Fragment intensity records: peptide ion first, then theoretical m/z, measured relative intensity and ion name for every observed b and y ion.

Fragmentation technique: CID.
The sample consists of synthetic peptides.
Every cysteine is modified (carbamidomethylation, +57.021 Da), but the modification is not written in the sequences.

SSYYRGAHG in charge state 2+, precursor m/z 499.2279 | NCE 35
175.0713: 2 <b2>
213.0982: 12 <y2>
249.1326: 4 <y5(2+)>
284.1353: 1 <y3>
330.6642: 2 <y6(2+)>
338.1347: 2 <b3>
341.1568: 5 <y4>
412.1959: 49 <y7(2+)>
455.7119: 21 <y8(2+)>
461.7119: 100 <b8(2+)>
657.2991: 6 <b5>
660.3212: 24 <y6>
714.3206: 2 <b6>
785.3577: 40 <b7>
823.3846: 18 <y7>
910.4166: 1 <y8>

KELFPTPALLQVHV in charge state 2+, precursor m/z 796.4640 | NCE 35
255.1452: 6 <y2>
258.1448: 5 <b2>
354.2136: 4 <y3>
371.2289: 4 <b3>
390.2423: 1 <y7(2+)>
438.7687: 2 <y8(2+)>
482.2722: 4 <y4>
518.2973: 25 <b4>
537.8190: 3 <y10(2+)>
555.8315: 1 <b10(2+)>
595.3562: 4 <y5>
611.3531: 3 <y11(2+)>
615.3501: 2 <b5>
619.8608: 2 <b11(2+)>
669.3950: 2 <b12(2+)>
708.4403: 4 <y6>
716.3978: 9 <b6>
732.4165: 3 <y13(2+)>
737.9245: 45 <b13(2+)>
779.4774: 5 <y7>
876.5302: 19 <y8>
884.4876: 3 <b8>
977.5778: 5 <y9>
997.5717: 5 <b9>
1074.6306: 100 <y10>
1110.6558: 6 <b10>
1221.6990: 14 <y11>
1238.7144: 6 <b11>
1334.7831: 7 <y12>
1337.7827: 27 <b12>
1463.8257: 4 <y13>

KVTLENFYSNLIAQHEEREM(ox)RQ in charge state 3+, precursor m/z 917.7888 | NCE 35
442.3024: 2 <b4>
450.2129: 4 <y3>
571.3450: 4 <b5>
665.3019: 4 <y10(2+)>
721.8439: 4 <y11(2+)>
778.3859: 2 <y12(2+)>
832.4564: 4 <b7>
835.4073: 6 <y13(2+)>
864.3992: 6 <y6>
878.9234: 20 <y14(2+)>
879.9623: 4 <b15(2+)>
960.4551: 31 <y15(2+)>
995.5197: 2 <b8>
1009.0049: 2 <b17(2+)>
1033.9893: 12 <y16(2+)>
1082.5516: 8 <b9>
1091.0107: 57 <y17(2+)>
1151.5768: 12 <b19(2+)>
1155.5320: 47 <y18(2+)>
1212.0741: 27 <y19(2+)>
1262.5979: 100 <y20(2+)>
1303.1450: 4 <b21(2+)>
1312.1321: 33 <y21(2+)>

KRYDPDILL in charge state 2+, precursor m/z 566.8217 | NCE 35
245.1860: 11 <y2>
285.2033: 5 <b2>
358.2700: 2 <y3>
388.1903: 8 <b6(2+)>
444.7323: 55 <b7(2+)>
448.2667: 2 <b3>
501.2744: 100 <b8(2+)>
563.2936: 1 <b4>
775.3734: 12 <b6>
888.4574: 40 <b7>
1001.5414: 3 <b8>

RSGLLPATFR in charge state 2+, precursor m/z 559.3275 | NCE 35
175.1190: 20 <y1>
244.1404: 3 <b2>
322.1874: 10 <y2>
398.7374: 7 <b8(2+)>
414.2459: 10 <b4>
423.2350: 7 <y3>
472.2716: 3 <b9(2+)>
481.2769: 7 <y9(2+)>
494.2722: 13 <y4>
527.3300: 100 <b5>
591.3250: 37 <y5>
624.3828: 3 <b6>
695.4199: 30 <b7>
704.4090: 17 <y6>
796.4676: 27 <b8>
817.4930: 7 <y7>
874.5145: 30 <y8>
943.5359: 43 <b9>
961.5466: 50 <y9>

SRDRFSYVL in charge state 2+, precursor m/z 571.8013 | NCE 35
231.1703: 2 <y2>
244.1404: 4 <b2>
258.1379: 3 <b4(2+)>
331.6721: 1 <b5(2+)>
359.1674: 18 <b3>
375.1881: 4 <b6(2+)>
456.7198: 14 <b7(2+)>
506.2540: 20 <b8(2+)>
515.2685: 100 <b4>
528.2853: 4 <y8(2+)>
662.3369: 2 <b5>
749.3689: 6 <b6>
784.4352: 26 <y6>
899.4622: 9 <y7>
912.4323: 2 <b7>

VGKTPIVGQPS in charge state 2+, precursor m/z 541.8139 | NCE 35
203.1026: 62 <y2>
285.1921: 7 <b3>
298.6920: 3 <b6(2+)>
331.1612: 2 <y3>
376.7369: 2 <b8(2+)>
386.2398: 15 <b4>
388.1827: 16 <y4>
440.7662: 10 <b9(2+)>
463.7689: 13 <y9(2+)>
483.2926: 28 <b5>
487.2511: 18 <y5>
489.2926: 16 <b10(2+)>
492.2797: 23 <y10(2+)>
596.3766: 23 <b6>
600.3351: 2 <y6>
695.4450: 57 <b7>
697.3879: 19 <y7>
752.4665: 8 <b8>
798.4356: 10 <y8>
880.5251: 100 <b9>
926.5306: 3 <y9>
983.5520: 2 <y10>